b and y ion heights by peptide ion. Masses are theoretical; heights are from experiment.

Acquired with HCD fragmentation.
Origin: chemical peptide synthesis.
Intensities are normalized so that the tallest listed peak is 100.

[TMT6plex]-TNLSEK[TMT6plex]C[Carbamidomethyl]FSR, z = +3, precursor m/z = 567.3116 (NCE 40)
175.1190 <99%> "y1"
262.1510 <14%> "y2"
331.2179 <37%> "b1"
409.2194 <16%> "y3"
445.2608 <100%> "b2"
463.7576 <34%> "y5(2+)"
528.2789 <8%> "y6(2+)"
558.3448 <53%> "b3"
566.3423 <74%> "b6(2+)"
569.2501 <19%> "y4"
571.7949 <20%> "y7(2+)"
628.3370 <25%> "y8(2+)"
645.3769 <27%> "b4"
646.3577 <53%> "b7(2+)"
685.3584 <41%> "y9(2+)"
719.8918 <14%> "b8(2+)"
763.4079 <72%> "b9(2+)"
774.4195 <57%> "b5"
926.5079 <9%> "y5"
1055.5505 <8%> "y6"
1142.5825 <25%> "y7"
1255.6666 <7%> "y8"

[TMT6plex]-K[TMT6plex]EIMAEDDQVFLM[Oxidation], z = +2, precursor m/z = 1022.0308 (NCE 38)
166.0532 <60%> "y1"
279.1373 <34%> "y2"
426.2057 <5%> "y3"
580.8411 <16%> "b6(2+)"
587.4281 <9%> "b1"
638.3546 <30%> "b7(2+)"
695.8680 <100%> "b8(2+)"
716.4707 <13%> "b2"
759.8973 <65%> "b9(2+)"
809.4316 <9%> "b10(2+)"
829.5547 <8%> "b3"
882.9658 <1%> "b11(2+)"
960.5953 <7%> "b4"
1031.6323 <4%> "b5"
1160.6749 <3%> "b6"
1275.7019 <4%> "b7"
1390.7289 <8%> "b8"
1518.7875 <2%> "b9"

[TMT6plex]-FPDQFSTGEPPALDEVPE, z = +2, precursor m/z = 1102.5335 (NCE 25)
245.1132 <100%> "y2"
344.1816 <4%> "y3"
377.2386 <3%> "b1"
589.3184 <4%> "b3"
717.3769 <3%> "b4"
864.4453 <4%> "b5"
951.4774 <3%> "b6"
966.4778 <15%> "y9"
1052.5250 <4%> "b7"
1109.5465 <2%> "b8"
1238.5891 <54%> "b9"
1335.6418 <1%> "b10"
1503.7317 <2%> "b12"
1959.9537 <2%> "b16"

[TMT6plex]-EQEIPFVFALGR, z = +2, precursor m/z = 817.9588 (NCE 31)
175.1190 <22%> "y1"
232.1404 <6%> "y2"
345.2245 <2%> "y3"
359.2128 <44%> "b1"
416.2616 <4%> "y4"
487.2714 <28%> "b2"
563.3300 <11%> "y5"
616.3140 <71%> "b3"
662.3984 <5%> "y6"
729.3980 <93%> "b4"
826.4508 <2%> "b5"
906.5196 <100%> "y8"
973.5192 <20%> "b6"
1019.6036 <30%> "y9"
1072.5876 <24%> "b7"
1148.6462 <16%> "y10"
1219.6560 <10%> "b8"
1276.7048 <32%> "y11"
1290.6931 <12%> "b9"
1403.7772 <5%> "b10"
1460.7987 <9%> "b11"

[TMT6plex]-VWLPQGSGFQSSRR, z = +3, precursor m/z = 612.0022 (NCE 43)
166.1137 <1%> "y2(2+)"
175.1190 <54%> "y1"
209.6297 <2%> "y3(2+)"
253.1457 <2%> "y4(2+)"
317.1750 <3%> "y5(2+)"
329.2386 <100%> "b1"
331.2201 <3%> "y2"
390.7092 <3%> "y6(2+)"
418.2521 <2%> "y3"
419.2199 <3%> "y7(2+)"
462.7359 <3%> "y8(2+)"
491.2467 <4%> "y9(2+)"
505.2841 <3%> "y4"
515.3179 <90%> "b2"
555.2759 <3%> "y10(2+)"
603.8024 <19%> "y11(2+)"
628.4020 <61%> "b3"
633.3427 <2%> "y5"
660.3444 <3%> "y12(2+)"
753.3840 <3%> "y13(2+)"
837.4326 <1%> "y7"
853.5134 <1%> "b5"
981.4861 <2%> "y9"
1054.5883 <1%> "b8"
1206.5974 <3%> "y11"

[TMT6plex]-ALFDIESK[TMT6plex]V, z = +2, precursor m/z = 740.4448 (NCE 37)
301.2073 <91%> "b1"
414.2914 <63%> "b2"
475.3441 <21%> "y2"
561.3598 <23%> "b3"
562.3762 <48%> "y3"
676.3867 <100%> "b4"
681.9053 <22%> "b8(2+)"
691.4188 <54%> "y4"
789.4708 <16%> "b5"
804.5028 <41%> "y5"
918.5134 <21%> "b6"
919.5298 <25%> "y6"
1005.5454 <7%> "b7"
1066.5981 <21%> "y7"
1179.6823 <16%> "y8"

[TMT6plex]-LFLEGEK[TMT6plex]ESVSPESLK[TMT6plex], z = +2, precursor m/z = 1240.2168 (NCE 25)
343.2543 <19%> "b1"
376.2757 <80%> "y1"
490.3227 <13%> "b2"
576.3918 <56%> "y3"
603.4067 <11%> "b3"
732.4493 <54%> "b4"
781.4637 <33%> "y10(2+)"
802.4872 <100%> "y5"
874.4957 <56%> "y12(2+)"
889.5192 <97%> "y6"
918.5134 <30%> "b6"
939.0170 <11%> "y13(2+)"
996.0405 <19%> "b14(2+)"
1052.5825 <34%> "b15(2+)"
1069.0933 <32%> "y15(2+)"
1075.6196 <57%> "y8"
1275.7712 <21%> "b7"
1404.8138 <40%> "b8"
1590.9143 <42%> "b10"
1677.9464 <30%> "b11"
1747.9843 <18%> "y12"

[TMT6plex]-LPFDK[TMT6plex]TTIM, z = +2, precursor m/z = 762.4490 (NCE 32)
343.2543 <66%> "b1"
440.3070 <1%> "b2"
530.3338 <4%> "b5(2+)"
580.8576 <9%> "b6(2+)"
587.3754 <2%> "b3"
591.3255 <9%> "y8(2+)"
631.3815 <29%> "b7(2+)"
687.9235 <33%> "b8(2+)"
702.4024 <27%> "b4"
822.4957 <32%> "y5"
937.5226 <4%> "y6"
1084.5909 <3%> "y7"
1181.6438 <100%> "y8"

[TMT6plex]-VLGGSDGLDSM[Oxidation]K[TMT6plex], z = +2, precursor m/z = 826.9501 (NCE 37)
329.2386 <100%> "b1"
376.2757 <38%> "y1"
442.3227 <39%> "b2"
499.3441 <15%> "b3"
523.3112 <2%> "y2"
556.3656 <9%> "b4"
610.3431 <9%> "y3"
643.3976 <5%> "b5"
725.3701 <2%> "y4"
758.4246 <35%> "b6"
815.4460 <8%> "b7"
895.4756 <3%> "y6"
928.5301 <5%> "b8"
1043.5570 <20%> "b9"
1130.5891 <4%> "b10"
1211.5775 <2%> "y10"
1324.6616 <1%> "y11"

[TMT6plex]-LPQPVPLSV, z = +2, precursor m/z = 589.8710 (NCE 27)
205.1183 <11%> "y2"
318.2024 <2%> "y3"
343.2543 <6%> "b1"
415.2551 <70%> "y4"
568.3656 <26%> "b3"
611.3763 <2%> "y6"
665.4184 <1%> "b4"
764.4868 <100%> "b5"
974.6236 <6%> "b7"

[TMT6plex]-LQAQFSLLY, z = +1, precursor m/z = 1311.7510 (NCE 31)
343.2543 <22%> "b1"
471.3128 <47%> "b2"
542.3500 <38%> "b3"
670.4086 <83%> "b4"
817.4769 <61%> "b5"
904.5090 <100%> "b6"
1017.5930 <81%> "b7"
1130.6771 <63%> "b8"

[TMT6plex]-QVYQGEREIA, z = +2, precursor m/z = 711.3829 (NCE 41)
203.1390 <8%> "y2"
358.2288 <100%> "b1"
457.2972 <70%> "b2"
488.2827 <21%> "y4"
545.7958 <23%> "b7(2+)"
610.3171 <7%> "b8(2+)"
620.3605 <52%> "b3"
674.3468 <13%> "y6"
748.4191 <40%> "b4"
802.4053 <14%> "y7"
805.4406 <23%> "b5"
934.4832 <29%> "b6"
965.4687 <32%> "y8"
1064.5371 <29%> "y9"

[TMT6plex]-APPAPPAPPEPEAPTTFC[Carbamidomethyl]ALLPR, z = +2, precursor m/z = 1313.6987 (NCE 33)
175.1190 <1%> "y1"
272.1717 <6%> "y2"
301.2073 <32%> "b1"
385.2558 <2%> "y3"
398.2601 <9%> "b2"
566.3500 <48%> "b4"
569.3770 <1%> "y5"
663.4027 <3%> "b5"
729.4076 <1%> "y6"
831.4926 <20%> "b7"
876.4760 <1%> "y7"
898.4560 <25%> "y16(2+)"
1031.0273 <55%> "y19(2+)"
1066.5459 <1%> "y20(2+)"
1115.0723 <1%> "y21(2+)"
1154.6407 <4%> "b10"
1163.5986 <100%> "y22(2+)"
1175.6241 <4%> "y10"
1246.6613 <5%> "y11"
1472.7566 <8%> "y13"
1698.8519 <2%> "y15"
1795.9048 <8%> "y16"

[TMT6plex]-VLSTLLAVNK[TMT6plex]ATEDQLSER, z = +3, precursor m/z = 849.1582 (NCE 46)
175.1190 <61%> "y1"
304.1616 <8%> "y2"
329.2386 <100%> "b1"
391.1936 <10%> "y3"
442.3227 <45%> "b2"
504.2776 <11%> "y4"
529.3547 <38%> "b3"
630.4024 <58%> "b4"
632.3362 <81%> "y5"
743.4865 <49%> "b5"
747.3632 <14%> "y6"
749.4921 <3%> "b10(2+)"
856.5705 <24%> "b6"
876.4058 <5%> "y7"
927.6076 <14%> "b7"
957.5692 <3%> "b14(2+)"
977.4534 <7%> "y8"
1026.6760 <4%> "b8"
1048.4906 <10%> "y9"
1519.7914 <2%> "y11"